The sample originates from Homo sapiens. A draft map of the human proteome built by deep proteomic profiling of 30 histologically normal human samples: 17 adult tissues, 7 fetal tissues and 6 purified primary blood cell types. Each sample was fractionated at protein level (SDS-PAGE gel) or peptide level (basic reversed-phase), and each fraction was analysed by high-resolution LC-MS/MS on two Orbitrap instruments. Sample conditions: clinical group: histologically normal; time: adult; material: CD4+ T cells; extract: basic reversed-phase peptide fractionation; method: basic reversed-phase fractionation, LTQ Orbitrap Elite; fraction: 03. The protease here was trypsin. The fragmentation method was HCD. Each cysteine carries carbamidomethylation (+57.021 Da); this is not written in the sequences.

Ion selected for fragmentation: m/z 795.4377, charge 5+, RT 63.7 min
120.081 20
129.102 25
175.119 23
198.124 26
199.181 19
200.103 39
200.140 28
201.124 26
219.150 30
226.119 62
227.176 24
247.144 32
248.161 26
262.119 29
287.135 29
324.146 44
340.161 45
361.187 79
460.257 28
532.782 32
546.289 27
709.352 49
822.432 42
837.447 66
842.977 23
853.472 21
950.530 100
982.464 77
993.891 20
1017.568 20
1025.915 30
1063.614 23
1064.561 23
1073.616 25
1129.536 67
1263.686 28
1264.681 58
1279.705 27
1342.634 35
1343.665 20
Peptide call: QASPQNLGTPGLLHPQTSPLLHSLVGQHILSVQQFTK with an M+1 precursor, 90%
Elemental formula: C178H287N51O52
Share of listed intensity explained: 33%
Cleavages seen: 9 of 36
Species: Homo sapiens
Precursor neutral mass: 3972.152 Da (M+1 peak)
Order not shown by the fragments: Q1-A2, P4-T9, P10-H14, P15-H22, S23-H28, S31-F35, T36-K37
Identified fragments: 248.161 = y2 | 837.447 = y7 | 950.530 = y8 | 1063.614 = y9 | 842.977 = y15++ | 1279.705 = y23++ | 853.472 = y23+++ | 1025.915 = y28+++ | 200.103 = b2 | 287.135 = b3 | 129.102 = y1-H2O | 340.161 = int(PQN) | 120.081 = imm(F)